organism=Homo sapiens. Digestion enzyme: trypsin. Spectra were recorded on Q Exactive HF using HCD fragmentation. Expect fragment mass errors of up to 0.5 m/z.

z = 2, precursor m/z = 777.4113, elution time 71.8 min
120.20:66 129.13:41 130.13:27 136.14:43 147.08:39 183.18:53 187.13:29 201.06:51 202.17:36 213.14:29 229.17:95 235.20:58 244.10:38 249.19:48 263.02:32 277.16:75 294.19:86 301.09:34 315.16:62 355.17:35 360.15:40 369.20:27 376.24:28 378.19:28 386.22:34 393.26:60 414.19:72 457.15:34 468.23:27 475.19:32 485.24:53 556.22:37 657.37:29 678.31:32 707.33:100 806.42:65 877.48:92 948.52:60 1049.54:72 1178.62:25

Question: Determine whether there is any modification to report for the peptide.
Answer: No, nothing to report.

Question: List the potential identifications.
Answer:
1. LDFETAAVSNIVFK [99%]

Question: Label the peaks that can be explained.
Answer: {"F immonium": 120.20, "y1-H2O": 129.13, "y1": 147.08, "a2": 201.06, "b2": 229.17, "y2": 294.19, "b3": 376.24, "y3": 393.26, "y6": 707.33, "y7": 806.42, "y8": 877.48, "y9": 948.52, "y10": 1049.54, "y11": 1178.62}